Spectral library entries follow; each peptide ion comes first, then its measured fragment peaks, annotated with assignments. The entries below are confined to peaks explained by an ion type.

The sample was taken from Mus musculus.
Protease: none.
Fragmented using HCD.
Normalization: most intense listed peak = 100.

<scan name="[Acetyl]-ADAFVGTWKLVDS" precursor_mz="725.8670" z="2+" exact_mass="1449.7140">
<mz_array>1131.585 1004.542 905.473 872.393 561.325 546.257 447.188 300.120 272.125 229.082 221.077 203.067 159.092 120.081 114.056 106.051</mz_array>
<intensity_array>11 4 7 4 4 7 23 69 13 21 11 10 16 100 18 6</intensity_array>
<assignment>"b10" "y9" "y8" "b8-H2O" "y5" "b5" "b4" "b3" "a3" "b2" "y2" "y2-H2O" "immonium W" "immonium F" "b1" "y1"</assignment>
</scan>
Confidence: 0.99

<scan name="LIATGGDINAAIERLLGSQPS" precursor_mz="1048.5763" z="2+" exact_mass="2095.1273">
<mz_array>1894.046 1869.973 1798.935 1765.991 1697.886 1678.954 1640.866 1621.932 1468.818 1395.762 1355.731 1241.689 1170.652 1099.614 986.529 857.487 628.331 475.216 399.262 331.162 331.126 314.135 313.151 298.213 273.120 227.176 216.098 203.103 199.181 185.092 106.051 102.056 101.072</mz_array>
<intensity_array>12 5 7 5 12 5 6 13 7 7 21 10 12 11 12 6 9 5 6 8 8 8 12 14 5 36 9 100 38 8 6 18 19</intensity_array>
<assignment>"b19" "y19" "y18" "b18" "y17" "b17" "y16" "b16" "y14" "b14" "y13" "y12" "y11" "y10" "y9" "y8" "b7" "y5" "b4" "y3" "TGGD internal" "y3-NH3" "y3-H2O" "b3" "GSQ internal" "b2" "TGG internal" "y2" "a2" "y2-H2O" "y1" "immonium E" "immonium Q"</assignment>
</scan>
Confidence: 0.99

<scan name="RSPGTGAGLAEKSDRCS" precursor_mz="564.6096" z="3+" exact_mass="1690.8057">
<mz_array>997.508 895.396 868.466 824.358 797.428 769.433 724.839 695.315 684.344 627.322 599.327 567.220 558.607 556.286 533.255 480.188 448.201 412.683 403.678 399.218 365.161 348.161 342.675 333.670 314.165 102.056</mz_array>
<intensity_array>18 42 18 35 31 15 17 39 100 13 7 69 27 16 10 10 32 9 15 12 20 22 25 10 15 13</intensity_array>
<assignment>"b11" "y8" "b10" "y7" "b9" "a9" "y15++" "y6" "b8" "b7" "a7" "y5" "p-H2O+++" "b6" "y10++" "y4" "y8++" "y7++" "y7-H2O++" "b9++" "y3" "y6++" "b8++" "b8-H2O++" "b7++" "immonium E"</assignment>
</scan>
Confidence: 0.99

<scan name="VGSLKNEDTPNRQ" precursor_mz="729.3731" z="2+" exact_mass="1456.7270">
<mz_array>1101.528 973.433 956.406 944.467 859.390 843.420 826.394 720.859 720.365 711.364 679.837 671.325 670.832 656.337 651.326 642.815 642.322 615.321 607.810 599.351 582.325 581.341 551.268 514.273 497.247 487.215 485.308 357.213 339.203 329.218 303.177 244.129 244.093 242.186 226.119 217.082 201.124 199.108 173.128 157.097 147.076 145.061 130.050 129.102 102.055 101.071</mz_array>
<intensity_array>37 100 5 10 34 40 4 49 38 5 33 5 8 24 21 4 5 82 14 8 4 7 38 51 5 4 13 14 20 34 4 43 5 15 21 5 4 5 7 14 6 7 5 85 11 4</intensity_array>
<assignment>"y9" "y8" "y8-NH3" "b9" "y7" "b8" "b8-NH3" "p-NH3++" "p-H2O++" "b7-NH3" "y12++" "y12-NH3++" "y12-H2O++" "b12++" "y11++" "y11-NH3++" "y11-H2O++" "y5" "y10++" "b6" "b6-NH3" "b6-H2O" "y9++" "y4" "y4-NH3" "y8++" "b5" "b4" "b4-H2O" "a4" "y2" "b3" "NE internal" "LK internal" "b3-H2O" "DT internal" "SL internal" "TP internal" "SL-CO internal" "b2" "y1" "GS internal" "y1-NH3" "a2" "immonium E" "immonium Q"</assignment>
</scan>
Confidence: 0.99

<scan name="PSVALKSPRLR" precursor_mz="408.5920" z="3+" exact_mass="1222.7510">
<mz_array>756.484 739.457 628.389 611.362 563.857 555.345 554.852 541.357 524.331 520.341 511.826 470.807 462.292 435.288 378.746 370.232 355.198 314.698 288.203 284.161 266.150 258.145 242.186 187.108 185.092 175.119 171.113 167.082 159.113 157.108 157.097 143.118</mz_array>
<intensity_array>4 4 7 7 100 5 6 5 4 49 3 54 3 17 10 3 2 4 3 5 6 15 5 10 25 15 5 15 13 2 27 4</intensity_array>
<assignment>"y6" "y6-NH3" "y5" "y5-NH3" "y10++" "y10-NH3++" "y10-H2O++" "y4" "y4-NH3" "y9++" "y9-NH3++" "y8++" "y8-NH3++" "y7++" "y6++" "y6-NH3++" "b4" "y5++" "y2" "b3" "b3-H2O" "SVA internal" "LK internal" "SV internal" "b2" "y1" "VA internal" "b2-H2O" "SV-CO internal" "y1-H2O" "a2" "VA-CO internal"</assignment>
</scan>
Confidence: 0.99